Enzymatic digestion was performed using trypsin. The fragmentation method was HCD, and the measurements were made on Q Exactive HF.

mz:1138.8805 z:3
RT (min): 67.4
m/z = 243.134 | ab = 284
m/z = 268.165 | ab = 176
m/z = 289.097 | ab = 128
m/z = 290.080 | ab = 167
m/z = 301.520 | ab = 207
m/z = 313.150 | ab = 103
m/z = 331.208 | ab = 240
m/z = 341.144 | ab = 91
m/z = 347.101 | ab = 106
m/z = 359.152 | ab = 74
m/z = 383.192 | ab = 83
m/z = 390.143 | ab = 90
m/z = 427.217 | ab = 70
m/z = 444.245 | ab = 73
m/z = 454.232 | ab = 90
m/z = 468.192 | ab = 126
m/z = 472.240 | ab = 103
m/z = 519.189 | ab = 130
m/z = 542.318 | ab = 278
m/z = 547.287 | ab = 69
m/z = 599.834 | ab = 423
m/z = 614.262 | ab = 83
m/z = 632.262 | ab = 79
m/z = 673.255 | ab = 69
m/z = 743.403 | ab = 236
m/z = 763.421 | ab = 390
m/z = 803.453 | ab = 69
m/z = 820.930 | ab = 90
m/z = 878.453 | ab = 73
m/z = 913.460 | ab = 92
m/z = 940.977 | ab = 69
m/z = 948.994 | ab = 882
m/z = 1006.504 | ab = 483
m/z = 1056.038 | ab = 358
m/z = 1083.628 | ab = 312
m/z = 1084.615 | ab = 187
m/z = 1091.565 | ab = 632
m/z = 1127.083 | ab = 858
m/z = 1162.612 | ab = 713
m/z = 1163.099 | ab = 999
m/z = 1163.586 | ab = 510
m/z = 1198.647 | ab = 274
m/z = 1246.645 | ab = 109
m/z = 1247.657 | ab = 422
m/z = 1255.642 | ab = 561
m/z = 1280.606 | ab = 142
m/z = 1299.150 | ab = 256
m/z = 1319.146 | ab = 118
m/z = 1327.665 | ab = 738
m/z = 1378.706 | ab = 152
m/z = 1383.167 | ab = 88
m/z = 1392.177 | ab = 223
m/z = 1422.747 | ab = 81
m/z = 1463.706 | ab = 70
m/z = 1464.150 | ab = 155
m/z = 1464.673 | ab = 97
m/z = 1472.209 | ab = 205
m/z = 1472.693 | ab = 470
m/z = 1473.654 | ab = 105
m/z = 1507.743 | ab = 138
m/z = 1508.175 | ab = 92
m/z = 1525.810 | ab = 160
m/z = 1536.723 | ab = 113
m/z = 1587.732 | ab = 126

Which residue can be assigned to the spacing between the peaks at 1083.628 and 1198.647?
It works out to 115.019, which fits aspartate (D) (residue mass 115.027).

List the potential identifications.
LETGAC[Carbamidomethyl]EGSWAAAVDAANDLVDDLARPVSEVGR
Confidence: near certain, 99%

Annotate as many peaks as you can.
948.99 [y18(2+)], 1127.08 [y22(2+)], 1327.67 [y26(2+)], 1162.61 [y23(2+)], 1091.57 [y21(2+)], 1255.64 [y24(2+)], 1006.50 [y19(2+)], 599.83 [y11(2+)], 763.42 [y14(2+)], 1056.04 [y20(2+)], 1083.63 [y10], 243.13 [b2], 542.32 [y10(2+)], 1198.65 [y11], 1299.15 [y25(2+)], 331.21 [y3], 743.40 [y7], 1392.18 [y27(2+)], 1472.21 [y28(2+)], 290.08 [C[Carbamidomethyl]E internal], 1525.81 [y14], 1507.74 [y29(2+)], 289.10 [GAC[Carbamidomethyl] internal], 1319.15 [y26-NH3(2+)], 1246.65 [y24-H2O(2+)], 347.10 [C[Carbamidomethyl]EG internal], 472.24 [b5], 913.46 [y17(2+)], 454.23 [b5-H2O], 820.93 [y15(2+)], 390.14 [TGAC[Carbamidomethyl] internal], 1383.17 [y27-H2O(2+)], 614.26 [b6-H2O], 383.19 [b4-H2O], 632.26 [b6], 444.25 [a5], 1463.71 [y28-NH3(2+)], 547.29 [y5]

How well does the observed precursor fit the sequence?
The mass error is +1.1 ppm, as the calculated m/z is 1138.8792.

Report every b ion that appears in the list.
b2, b5 and b6.

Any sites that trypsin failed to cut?
No, none.

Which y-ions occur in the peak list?
y3, y5, y7, y10, y11, y14, y15, y17, y18, y19, y20, y21, y22, y23, y24, y25, y26, y27, y28 and y29.